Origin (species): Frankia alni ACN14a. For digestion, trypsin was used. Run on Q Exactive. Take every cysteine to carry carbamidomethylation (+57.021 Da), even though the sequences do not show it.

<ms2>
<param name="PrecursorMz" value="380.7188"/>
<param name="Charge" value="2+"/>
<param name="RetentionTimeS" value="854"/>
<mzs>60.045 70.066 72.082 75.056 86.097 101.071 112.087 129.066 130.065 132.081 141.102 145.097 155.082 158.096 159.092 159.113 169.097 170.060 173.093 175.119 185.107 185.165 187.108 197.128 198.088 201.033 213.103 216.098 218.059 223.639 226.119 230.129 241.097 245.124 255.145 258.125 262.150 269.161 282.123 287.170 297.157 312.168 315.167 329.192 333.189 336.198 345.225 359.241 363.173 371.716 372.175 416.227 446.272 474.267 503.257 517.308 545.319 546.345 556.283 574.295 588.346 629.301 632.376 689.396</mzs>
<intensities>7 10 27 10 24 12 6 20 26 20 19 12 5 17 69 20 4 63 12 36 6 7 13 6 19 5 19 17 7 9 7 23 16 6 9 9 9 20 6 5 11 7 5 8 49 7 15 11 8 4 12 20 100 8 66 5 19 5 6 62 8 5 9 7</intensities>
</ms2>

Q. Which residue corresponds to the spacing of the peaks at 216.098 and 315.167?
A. Gap of 99.069 observed, consistent with residue mass 99.068 for valine (V).

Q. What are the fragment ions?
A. 60.045 is immonium S | 72.082 is immonium V | 86.097 is immonium L/I | 101.071 is a2 | 112.087 is immonium R-17 | 129.066 is b2 | 175.119 is y1 | 198.088 is b3-18 | 216.098 is b3 | 223.639 is y4^2+ | 245.124 is y2-17 | 262.150 is y2 | 287.170 is a4 | 297.157 is b4-18 | 315.167 is b4 | 333.189 is y3 | 336.198 is y7-18^2+ | 371.716 is p-18^2+ | 446.272 is y4 | 632.376 is y6 | 689.396 is y7

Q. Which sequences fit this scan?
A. AGSVIASR
Est. probability: 0.99
Looks chimeric with: WASSGPR, charge 2, m/z 380.69; its peaks: 258.125 is b2 | 329.192 is y3 | 416.227 is y4 | 503.257 is y5 | 574.295 is y6